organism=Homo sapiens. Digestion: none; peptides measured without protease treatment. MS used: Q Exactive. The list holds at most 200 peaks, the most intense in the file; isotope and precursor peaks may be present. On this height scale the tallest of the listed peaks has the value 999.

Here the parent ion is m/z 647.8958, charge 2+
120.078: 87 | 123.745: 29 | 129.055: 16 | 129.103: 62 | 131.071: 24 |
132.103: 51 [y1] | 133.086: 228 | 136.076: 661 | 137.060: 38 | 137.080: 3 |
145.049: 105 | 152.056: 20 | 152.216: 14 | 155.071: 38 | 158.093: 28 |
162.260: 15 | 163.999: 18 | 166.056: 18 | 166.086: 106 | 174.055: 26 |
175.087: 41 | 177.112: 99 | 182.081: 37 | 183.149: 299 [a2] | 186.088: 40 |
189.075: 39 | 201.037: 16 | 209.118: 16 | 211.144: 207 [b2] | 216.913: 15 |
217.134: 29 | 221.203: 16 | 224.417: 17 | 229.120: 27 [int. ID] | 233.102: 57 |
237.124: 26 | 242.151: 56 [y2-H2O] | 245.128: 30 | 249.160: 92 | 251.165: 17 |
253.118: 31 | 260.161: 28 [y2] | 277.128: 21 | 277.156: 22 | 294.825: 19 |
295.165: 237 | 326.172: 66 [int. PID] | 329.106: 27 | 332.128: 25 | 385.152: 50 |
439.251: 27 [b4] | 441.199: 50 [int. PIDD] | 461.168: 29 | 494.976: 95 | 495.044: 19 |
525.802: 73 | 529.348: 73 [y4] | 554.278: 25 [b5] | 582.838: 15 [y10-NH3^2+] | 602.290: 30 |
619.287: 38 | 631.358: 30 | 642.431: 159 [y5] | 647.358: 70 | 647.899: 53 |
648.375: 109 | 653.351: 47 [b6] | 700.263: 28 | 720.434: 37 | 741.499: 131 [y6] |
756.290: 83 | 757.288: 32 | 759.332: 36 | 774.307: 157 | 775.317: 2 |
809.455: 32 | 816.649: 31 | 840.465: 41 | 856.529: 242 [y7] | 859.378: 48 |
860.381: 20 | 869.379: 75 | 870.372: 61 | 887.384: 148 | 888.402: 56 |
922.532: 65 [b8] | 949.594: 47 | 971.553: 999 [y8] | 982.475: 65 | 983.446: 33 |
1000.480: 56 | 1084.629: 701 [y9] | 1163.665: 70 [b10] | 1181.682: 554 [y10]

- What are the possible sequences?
  - LPIDDVLRIQL | 99%

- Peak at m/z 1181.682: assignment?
  m/z 1181.682 represents y10, namely the last 10 residues (PIDDVLRIQL), charge 1+.